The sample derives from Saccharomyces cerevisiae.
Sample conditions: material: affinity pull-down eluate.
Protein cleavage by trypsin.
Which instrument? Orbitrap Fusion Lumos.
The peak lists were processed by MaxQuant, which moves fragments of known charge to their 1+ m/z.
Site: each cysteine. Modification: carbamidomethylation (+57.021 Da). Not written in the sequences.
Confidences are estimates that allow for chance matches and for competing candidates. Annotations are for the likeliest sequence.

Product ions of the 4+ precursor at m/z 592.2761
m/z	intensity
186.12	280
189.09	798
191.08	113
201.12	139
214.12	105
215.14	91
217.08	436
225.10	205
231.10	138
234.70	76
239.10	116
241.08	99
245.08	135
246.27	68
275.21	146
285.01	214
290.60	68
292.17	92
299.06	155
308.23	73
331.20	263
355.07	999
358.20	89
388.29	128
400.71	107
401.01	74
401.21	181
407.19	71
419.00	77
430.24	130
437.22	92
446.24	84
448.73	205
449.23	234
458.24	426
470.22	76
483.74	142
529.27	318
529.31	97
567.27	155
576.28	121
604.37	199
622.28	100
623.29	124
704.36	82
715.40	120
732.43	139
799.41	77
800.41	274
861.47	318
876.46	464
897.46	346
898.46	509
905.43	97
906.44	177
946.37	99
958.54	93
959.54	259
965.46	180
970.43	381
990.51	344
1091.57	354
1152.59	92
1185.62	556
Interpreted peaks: a2 189.09, b2 217.08, y2 275.21, y6-NH3²⁺ 358.20, y3 388.29, y5 604.37, y6-NH3 715.40, y6 732.43, y7 861.47, y8 990.51, y9 1091.57
Possible sequences: {"SEESKENNEDLTEEQSEIKK": 0.90}
Modifications: none
Calculated monoisotopic mass: 2365.0769 Da
Intensity explained: 24%
Source protein: GrpE protein homolog, mitochondrial (MGE1, P38523)
Position in protein: 50-69
Organism: Saccharomyces cerevisiae
Neutral mass: 2365.075 Da